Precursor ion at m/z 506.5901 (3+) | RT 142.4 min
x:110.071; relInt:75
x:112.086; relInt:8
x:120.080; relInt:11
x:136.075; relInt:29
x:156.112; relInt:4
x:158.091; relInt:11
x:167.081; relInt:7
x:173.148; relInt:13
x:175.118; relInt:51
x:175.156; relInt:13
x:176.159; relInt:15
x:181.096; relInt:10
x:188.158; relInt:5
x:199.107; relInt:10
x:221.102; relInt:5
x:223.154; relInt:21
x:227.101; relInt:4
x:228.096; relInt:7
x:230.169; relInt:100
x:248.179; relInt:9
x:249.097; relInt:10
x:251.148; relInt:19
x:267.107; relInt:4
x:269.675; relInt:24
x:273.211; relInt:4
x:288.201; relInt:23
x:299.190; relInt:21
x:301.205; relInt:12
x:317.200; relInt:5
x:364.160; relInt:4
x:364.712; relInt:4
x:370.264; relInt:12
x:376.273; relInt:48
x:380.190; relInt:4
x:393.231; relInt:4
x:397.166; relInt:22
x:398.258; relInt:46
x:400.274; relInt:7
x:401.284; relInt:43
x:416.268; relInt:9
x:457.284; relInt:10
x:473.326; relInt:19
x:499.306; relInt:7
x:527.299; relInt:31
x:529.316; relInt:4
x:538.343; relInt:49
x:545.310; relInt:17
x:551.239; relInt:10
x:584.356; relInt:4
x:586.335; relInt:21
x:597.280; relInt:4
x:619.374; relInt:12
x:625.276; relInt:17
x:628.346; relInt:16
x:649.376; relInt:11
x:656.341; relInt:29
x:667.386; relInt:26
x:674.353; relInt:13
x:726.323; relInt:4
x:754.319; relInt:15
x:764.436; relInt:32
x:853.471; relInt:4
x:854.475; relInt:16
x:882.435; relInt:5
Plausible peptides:
1. [+229.1629]-S[+79.9663]VEEPEHILR: 99%
PTMs: a TMT 6/10/11-plex tag on the N-terminus and phosphorylation on S1
Chemical formula: C60[13C]4H106N16[15N]O23P
Mass error: -0.3 ppm
Cleavages seen: 8 of 9
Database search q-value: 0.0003
Source protein: Uncharacterized protein (CHLRE_12g522200v5, A0A2K3D479)
Protein positions: 683-692
Taxon: Chlamydomonas reinhardtii
Peak identities:
110.071 → H immonium
112.086 → R-NH3 immonium
158.091 → y1-NH3
175.118 → y1
199.107 → internal-EP-CO
223.154 → internal-HI-CO
227.101 → internal-EP
230.169 → tag ion
249.097 → internal-EH-H2O
251.148 → internal-HI
267.107 → internal-EH
269.675 → y4 2+
288.201 → y2
364.160 → internal-PEH
380.190 → internal-EHI
397.166 → b1
398.258 → b2-H3PO4
401.284 → y3
527.299 → b3-H3PO4
538.343 → y4
597.280 → a3
625.276 → b3
649.376 → y5-H2O
656.341 → b4-H3PO4
667.386 → y5
726.323 → a4
754.319 → b4
764.436 → y6
882.435 → b6-H3PO4

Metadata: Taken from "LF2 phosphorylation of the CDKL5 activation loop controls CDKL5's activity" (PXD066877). Organism of origin: Chlamydomonas reinhardtii. Conditions of this sample: method: TMT 6-plex, Q Exactive Plus. Digestion of the proteins employed trypsin. Fragmentation = HCD.